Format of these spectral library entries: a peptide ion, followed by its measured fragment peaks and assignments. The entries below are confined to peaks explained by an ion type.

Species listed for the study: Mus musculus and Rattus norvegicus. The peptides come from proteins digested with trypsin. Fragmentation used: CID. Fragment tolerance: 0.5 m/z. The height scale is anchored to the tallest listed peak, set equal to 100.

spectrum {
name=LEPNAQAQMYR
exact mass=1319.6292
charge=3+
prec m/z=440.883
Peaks
1) (243.2,10%) b2
2) (327.3,9%) b6^2
3) (338.1,9%) y2
4) (362.7,22%) b7^2
5) (469.2,24%) y3
6) (525.5,9%) b5
7) (539.8,100%) y9^2
8) (597.4,16%) y4
9) (653.4,12%) b6
10) (654.5,7%) b6 iso1
11) (668.4,19%) y5
12) (724.4,4%) b7
}
Est. probability: 0.99

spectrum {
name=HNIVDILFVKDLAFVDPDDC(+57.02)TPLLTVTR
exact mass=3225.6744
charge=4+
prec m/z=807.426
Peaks
1) (276.2,5%) y2
2) (476.4,10%) y4
3) (579.4,6%) b5
4) (589.3,7%) y5
5) (674.4,10%) b6-18
6) (692.4,12%) b6
7) (694.6,43%) y12^2
8) (740.2,17%) b13^2
9) (752.1,32%) y13^2
10) (813.8,10%) b14^2
11) (863.4,100%) b15^2
12) (900.5,7%) y8
13) (920.8,66%) b16^2
14) (951.8,17%) b25^3
15) (1026.6,8%) b18^2
16) (1051.6,10%) b9
17) (1214.9,15%) b21^2
18) (1387.7,6%) y12
}
Est. probability: 0.99

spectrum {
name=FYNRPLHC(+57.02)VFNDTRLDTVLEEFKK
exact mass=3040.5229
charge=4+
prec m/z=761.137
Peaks
1) (422.3,10%) y3
2) (464.8,8%) b7^2
3) (545.0,35%) b8^2
4) (551.3,11%) y4
5) (581.3,14%) b4
6) (594.5,22%) b9^2
7) (668.1,14%) b10^2
8) (683.8,22%) b16^3
9) (725.0,18%) b11^2
10) (782.5,100%) b12^2
11) (791.4,17%) b6
12) (792.5,7%) b6 iso1
13) (793.5,10%) y6
14) (821.2,8%) y20^3
15) (831.2,12%) b20^3
16) (854.6,19%) y14^2
17) (873.3,8%) y21^3
18) (919.2,6%) y15-18^2
19) (928.3,82%) y15^2 or b7
20) (965.8,23%) y23^3 or b23^3
21) (977.8,37%) y16^2
22) (993.7,13%) y8
23) (994.7,9%) y8 iso1
24) (1025.4,10%) b16^2
25) (1057.7,63%) y17^2
26) (1125.4,30%) b18^2
27) (1126.1,7%) y18^2
28) (1204.7,18%) y10-17
29) (1246.5,8%) b20^2
30) (1311.0,22%) b21^2
}
Est. probability: 0.99